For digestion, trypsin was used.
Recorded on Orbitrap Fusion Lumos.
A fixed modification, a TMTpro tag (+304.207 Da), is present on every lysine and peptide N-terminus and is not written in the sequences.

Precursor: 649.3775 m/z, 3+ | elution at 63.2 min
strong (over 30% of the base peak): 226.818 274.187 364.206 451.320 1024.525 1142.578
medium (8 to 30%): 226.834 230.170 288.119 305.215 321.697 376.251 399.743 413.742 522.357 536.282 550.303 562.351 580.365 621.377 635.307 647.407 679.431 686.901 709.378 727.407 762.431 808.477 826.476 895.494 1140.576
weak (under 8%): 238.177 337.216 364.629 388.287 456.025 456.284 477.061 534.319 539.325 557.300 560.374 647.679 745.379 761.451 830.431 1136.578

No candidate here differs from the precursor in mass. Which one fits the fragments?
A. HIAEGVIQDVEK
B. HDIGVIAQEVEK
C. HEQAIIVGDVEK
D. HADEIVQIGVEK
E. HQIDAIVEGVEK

B, i.e. HDIGVIAQEVEK.

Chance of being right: 0.99
Fragment ions: 305.215: cleaved tag, 364.206: b_4++, 413.742: b_5++, 451.320: y_1, 557.300: b_2, 562.351: y_2-H2O, 580.365: y_2, 679.431: y_3, 686.901: y_10-NH3++, 727.407: b_4, 808.477: y_4, 826.476: b_5